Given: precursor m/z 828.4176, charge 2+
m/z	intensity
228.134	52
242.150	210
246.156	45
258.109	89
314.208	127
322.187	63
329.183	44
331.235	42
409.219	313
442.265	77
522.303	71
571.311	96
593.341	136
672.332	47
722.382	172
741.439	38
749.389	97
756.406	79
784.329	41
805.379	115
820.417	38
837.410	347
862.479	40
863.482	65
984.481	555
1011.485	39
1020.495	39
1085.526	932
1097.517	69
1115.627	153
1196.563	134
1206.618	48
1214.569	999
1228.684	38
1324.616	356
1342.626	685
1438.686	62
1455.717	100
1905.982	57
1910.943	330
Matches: {"SLIQETFDEALSFR": 0.99}
Monoisotopic mass: 1654.8203 Da
Backbone bonds with an ion: 11 of 13
Precursor neutral mass: 1654.821 Da
Ions assigned:
y10	1214.569
y9	1085.526
y11	1342.626
y8	984.481
y11-H2O	1324.616
y7	837.410
y3	409.219
internal IQ	242.150
y6	722.382
y5	593.341
y10-H2O	1196.563
b3	314.208
y12	1455.717
b5	571.311
internal QE	258.109
b4	442.265
y4	522.303
y2	322.187
y12-NH3	1438.686

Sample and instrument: The sample originates from Pseudomonas aeruginosa BWHPSA046. Experimental condition: strain: PAO1; material: total cell lysate; extract: streptavidin enrichment of desthiobiotin-clicked proteins. Proteins were digested with trypsin. For these measurements the instrument was Q Exactive Plus. Multiply charged fragments may be listed at their singly charged m/z, since the data were charge-deconvoluted.